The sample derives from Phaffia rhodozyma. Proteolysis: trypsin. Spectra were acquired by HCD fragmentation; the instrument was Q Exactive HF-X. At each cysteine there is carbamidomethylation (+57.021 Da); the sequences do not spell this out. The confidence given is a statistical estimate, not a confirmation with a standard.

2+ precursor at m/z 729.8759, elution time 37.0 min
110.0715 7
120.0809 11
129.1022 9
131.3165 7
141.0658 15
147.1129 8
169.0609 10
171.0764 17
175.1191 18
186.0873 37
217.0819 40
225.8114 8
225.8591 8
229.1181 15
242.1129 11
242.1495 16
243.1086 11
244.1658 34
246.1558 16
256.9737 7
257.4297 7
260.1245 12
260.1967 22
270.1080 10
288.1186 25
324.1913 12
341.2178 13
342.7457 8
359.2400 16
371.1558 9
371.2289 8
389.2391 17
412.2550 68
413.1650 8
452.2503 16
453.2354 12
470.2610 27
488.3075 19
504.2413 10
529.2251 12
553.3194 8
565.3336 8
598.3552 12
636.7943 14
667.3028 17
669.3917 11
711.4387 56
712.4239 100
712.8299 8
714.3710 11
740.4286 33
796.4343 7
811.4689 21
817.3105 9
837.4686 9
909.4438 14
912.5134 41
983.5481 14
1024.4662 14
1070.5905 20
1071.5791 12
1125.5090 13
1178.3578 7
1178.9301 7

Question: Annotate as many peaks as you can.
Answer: 147.1129 -> y1, 244.1658 -> y2, 412.2550 -> y4, 598.3552 -> y6, 669.3917 -> y7, 740.4286 -> y8, 811.4689 -> y9, 912.5134 -> y10, 983.5481 -> y11, 1070.5905 -> y12, 217.0819 -> b2, 288.1186 -> b3, 129.1022 -> y1-H2O, 270.1080 -> b3-H2O, 371.1558 -> b4-H2O, 529.2251 -> b6-H2O, 260.1245 -> a3

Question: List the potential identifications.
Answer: TDATSATAAASVPAPK (prob. 0.98)

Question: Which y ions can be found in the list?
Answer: y1, y2, y4, y6, y7, y8, y9, y10, y11 and y12.

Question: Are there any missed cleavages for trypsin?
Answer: None.

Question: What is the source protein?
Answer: Alcohol acetyltransferase (A0A0F7SLS1), residues 496 to 511.